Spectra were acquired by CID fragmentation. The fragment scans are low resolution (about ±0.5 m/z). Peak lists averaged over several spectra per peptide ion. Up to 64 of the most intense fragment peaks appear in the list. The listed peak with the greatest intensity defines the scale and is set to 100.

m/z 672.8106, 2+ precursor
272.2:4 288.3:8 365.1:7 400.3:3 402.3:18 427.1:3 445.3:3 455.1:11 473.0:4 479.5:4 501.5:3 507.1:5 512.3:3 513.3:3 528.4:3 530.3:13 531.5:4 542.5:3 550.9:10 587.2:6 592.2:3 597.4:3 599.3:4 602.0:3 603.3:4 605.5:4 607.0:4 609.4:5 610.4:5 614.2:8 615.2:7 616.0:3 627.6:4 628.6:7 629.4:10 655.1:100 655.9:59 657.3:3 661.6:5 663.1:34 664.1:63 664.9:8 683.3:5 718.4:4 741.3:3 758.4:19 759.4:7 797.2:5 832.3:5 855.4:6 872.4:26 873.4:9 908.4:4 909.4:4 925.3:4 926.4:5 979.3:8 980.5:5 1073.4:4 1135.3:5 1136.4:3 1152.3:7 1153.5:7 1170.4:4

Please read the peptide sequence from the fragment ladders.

The precursor sits at m/z 672.8106 with charge 2+, so the neutral mass is 1343.607 Da.

We read the y series from the C-terminus, starting from water plus a proton (19.018):
y2 288.3: +269.3 = possibly L/I + R
y3 402.3: +114.0 = N
y4 530.3: +128.0 = K/Q
y6 758.4: +228.1 = possibly D + L/I, or E + V, or M + P, or N + N
y7 872.4: +114.0 = N
Going from the last y ion to the whole peptide (MH+): 472.2 = a gap of unknown composition

For the b series, read from the N-terminus and start from a proton (1.007):
b? 587.2: +586.2 = a gap of unknown composition
b? 1170.4: +583.2 = a gap of unknown composition
Mass difference, last b ion to MH+ minus H2O: 156.2 = R

Across the two ladders, b 1170.4 to the complement of y 288.3: 113.1 = L/I

Result: (472.2 Da)N(228.1 Da)(K/Q)NLR, incomplete where a mass is shown. Any L could be I.

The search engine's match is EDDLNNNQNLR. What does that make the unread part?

472.2 Da is EDDL, whose residues add up to 472.181.
228.1 Da is NN, whose residues add up to 228.086.
The whole peptide comes to 1343.607 Da, against 1343.607 measured.

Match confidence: 0.99
Peak annotations: 664.1 (parent-H2O++), 872.4 (y(7)+), 758.4 (y(6)+), 402.3 (y(3)+), 530.3 (y(4)+), 455.1 (b(4)-H2O+), 550.9 (y(9)++), 873.4 (y(7)+ isotope), 288.3 (y(2)+), 759.4 (y(6)+ isotope), 855.4 (y(7)-NH3+), 587.2 (b(5)+), 683.3 (b(6)-H2O+), 926.4 (b(8)-NH3+), 1170.4 (b(10)+), 513.3 (y(4)-NH3+), 512.3 (y(4)-H2O+)